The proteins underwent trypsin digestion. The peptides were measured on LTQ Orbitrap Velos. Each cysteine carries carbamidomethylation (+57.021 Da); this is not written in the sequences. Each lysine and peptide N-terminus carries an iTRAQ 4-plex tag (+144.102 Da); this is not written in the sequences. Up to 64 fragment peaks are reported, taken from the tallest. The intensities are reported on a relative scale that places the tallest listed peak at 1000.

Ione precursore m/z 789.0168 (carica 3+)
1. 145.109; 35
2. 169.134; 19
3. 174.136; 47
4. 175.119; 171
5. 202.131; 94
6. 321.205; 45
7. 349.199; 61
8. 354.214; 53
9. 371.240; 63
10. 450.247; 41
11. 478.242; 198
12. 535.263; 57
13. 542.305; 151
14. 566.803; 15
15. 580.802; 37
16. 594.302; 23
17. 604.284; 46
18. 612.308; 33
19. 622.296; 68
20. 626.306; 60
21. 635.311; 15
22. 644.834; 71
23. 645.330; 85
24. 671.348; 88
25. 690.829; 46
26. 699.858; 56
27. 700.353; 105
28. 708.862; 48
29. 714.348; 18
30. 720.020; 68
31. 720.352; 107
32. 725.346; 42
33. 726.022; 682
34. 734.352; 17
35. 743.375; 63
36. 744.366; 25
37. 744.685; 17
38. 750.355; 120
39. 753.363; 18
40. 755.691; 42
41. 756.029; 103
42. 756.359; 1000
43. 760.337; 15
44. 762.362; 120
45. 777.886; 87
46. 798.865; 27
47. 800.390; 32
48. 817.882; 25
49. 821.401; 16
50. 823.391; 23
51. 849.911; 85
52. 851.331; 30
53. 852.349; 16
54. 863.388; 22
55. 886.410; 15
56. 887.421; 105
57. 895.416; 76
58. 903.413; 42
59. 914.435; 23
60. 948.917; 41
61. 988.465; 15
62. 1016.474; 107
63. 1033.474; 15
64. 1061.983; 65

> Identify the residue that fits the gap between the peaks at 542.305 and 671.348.
The gap amounts to 129.043; the matching residue is glutamate (E) at residue mass 129.043.

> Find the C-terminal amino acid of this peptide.
R, that is, arginine.

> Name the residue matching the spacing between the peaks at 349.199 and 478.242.
The gap amounts to 129.043; the matching residue is glutamate (E) at residue mass 129.043.

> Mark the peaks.
| m/z | ion |
|---|---|
| 175.119 | y1 +R |
| 371.240 | y3 +PV |
| 542.305 | y5 +GN |
| 671.348 | y6 +E |
| 800.390 | y7 +E |
| 887.421 | y8 +S |
| 644.834 | y10(2+) +KE |
| 708.862 | y11(2+) +Q |
| 202.131 | b1 +G |
| 349.199 | b2 +F |
| 478.242 | b3 +E |
| 535.263 | b4 +G |
| 622.296 | b5 +S |
| 354.214 | y3-17 |
| 699.858 | y11-18(2+) |
| 700.353 | y11-17(2+) |
| 743.375 | y12-98(2+) |
| 823.391 | y13-98(2+) |
| 895.416 | y15-98(2+) |
| 1033.474 | y17-98(2+) |
| 604.284 | b5-18 |
| 626.306 | b9-98(2+) |
| 690.829 | b10-98(2+) |
| 798.865 | b12-98(2+) |
| 863.388 | b13-98(2+) |
| 948.917 | b15-98(2+) |
| 174.136 | a1 |
| 321.205 | a2 |
| 450.247 | a3 |
| 594.302 | a5 |
| 756.359 | precursor-98(3+) |
| 145.109 | tag ion |
| 645.330 | y10(2+) M+1 |

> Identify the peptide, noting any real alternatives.
GFEGSCS(ph)QKESEEGNPVR
Confidence in the match: very strong
Alternative assignments: none

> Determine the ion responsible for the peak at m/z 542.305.
m/z 542.305 is due to y5, that is, the last 5 residues (GNPVR), charge 1+.

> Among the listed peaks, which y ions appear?
y1, y3, y5, y6, y7, y8, y10 and y11.

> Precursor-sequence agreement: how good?
Calculation gives m/z 789.0172, hence an error of -0.5 ppm.

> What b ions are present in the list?
b1, b2, b3, b4 and b5.